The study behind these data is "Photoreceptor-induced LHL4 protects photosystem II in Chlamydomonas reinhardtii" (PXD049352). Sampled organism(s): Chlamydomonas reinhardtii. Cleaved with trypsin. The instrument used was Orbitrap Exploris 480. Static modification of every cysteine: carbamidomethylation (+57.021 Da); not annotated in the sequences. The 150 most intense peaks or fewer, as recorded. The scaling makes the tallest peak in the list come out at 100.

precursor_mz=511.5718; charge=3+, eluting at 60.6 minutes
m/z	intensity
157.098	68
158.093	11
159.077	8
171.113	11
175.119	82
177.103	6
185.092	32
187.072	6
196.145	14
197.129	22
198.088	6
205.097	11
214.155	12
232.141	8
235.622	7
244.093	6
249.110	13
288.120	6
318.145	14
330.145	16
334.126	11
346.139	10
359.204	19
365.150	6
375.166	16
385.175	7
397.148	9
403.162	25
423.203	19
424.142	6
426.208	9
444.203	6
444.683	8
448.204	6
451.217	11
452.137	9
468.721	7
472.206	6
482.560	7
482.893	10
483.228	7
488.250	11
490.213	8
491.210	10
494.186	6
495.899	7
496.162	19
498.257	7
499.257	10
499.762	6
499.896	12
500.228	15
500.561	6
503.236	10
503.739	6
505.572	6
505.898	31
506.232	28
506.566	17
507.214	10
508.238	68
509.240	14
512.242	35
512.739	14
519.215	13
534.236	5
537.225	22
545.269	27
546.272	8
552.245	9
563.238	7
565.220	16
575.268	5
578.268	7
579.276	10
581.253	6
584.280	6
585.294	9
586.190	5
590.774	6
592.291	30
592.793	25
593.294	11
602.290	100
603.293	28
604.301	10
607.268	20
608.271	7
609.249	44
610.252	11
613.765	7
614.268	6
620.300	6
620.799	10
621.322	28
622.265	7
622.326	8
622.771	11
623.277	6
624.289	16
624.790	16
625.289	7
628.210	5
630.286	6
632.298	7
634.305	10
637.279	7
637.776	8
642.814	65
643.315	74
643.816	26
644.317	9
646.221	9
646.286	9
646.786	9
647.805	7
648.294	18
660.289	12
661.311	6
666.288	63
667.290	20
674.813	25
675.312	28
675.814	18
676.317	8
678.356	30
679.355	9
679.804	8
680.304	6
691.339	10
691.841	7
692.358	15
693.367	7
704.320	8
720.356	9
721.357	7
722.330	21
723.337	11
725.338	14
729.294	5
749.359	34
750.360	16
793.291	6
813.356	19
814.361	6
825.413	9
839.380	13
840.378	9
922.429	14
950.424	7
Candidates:
1. SPTGEIIFGGETM(ox)R with a sodium ion in place of a proton (+21.982 Da) (unlocalised) (90%)
Source protein: Photosystem II CP43 reaction center protein (psbC, P10898); Residues: 332-345
Peaks accounted for: a2 = 157.098 | y1-NH3 = 158.093 | y1 = 175.119 | b2 = 185.092 | internal-GGE = 244.093 | internal-GET = 288.120 | y3-CH4SO = 359.204 | y3 = 423.203 | y13^3 = 482.560 | y13^3+i = 482.893 | y13^3+2i = 483.228 | y4-CH4SO = 488.250 | b5 = 494.186 | precursor-H2O^3 = 505.572 | precursor-NH3^3 = 505.898 | precursor-NH3^3+i = 506.232 | precursor-NH3^3+2i = 506.566 | y4-H2O = 534.236 | y5-CH4SO = 545.269 | y5-CH4SO+i = 546.272 | y4 = 552.245 | a6 = 579.276 | y11-CH4SO^2 = 592.291 | y11-CH4SO^2+i = 592.793 | y11-CH4SO^2+2i = 593.294 | y6-CH4SO = 602.290 | y6-CH4SO+i = 603.293 | y6-CH4SO+2i = 604.301 | b6 = 607.268 | b6+i = 608.271 | y11^2 = 624.289 | y11^2+i = 624.790 | y11^2+2i = 625.289 | y12-CH4SO^2 = 642.814 | y12-CH4SO^2+i = 643.315 | y12-CH4SO^2+2i = 643.816 | y12-CH4SO^2+3i = 644.317 | y6 = 666.288 | y6+i = 667.290 | y12^2 = 674.813 | y12^2+i = 675.312 | y12^2+2i = 675.814 | y12^2+3i = 676.317 | a7 = 692.358 | a7+i = 693.367 | b7 = 720.356 | b7+i = 721.357 | y7-CH4SO = 749.359 | y7-CH4SO+i = 750.360 | y7 = 813.356 | y7+i = 814.361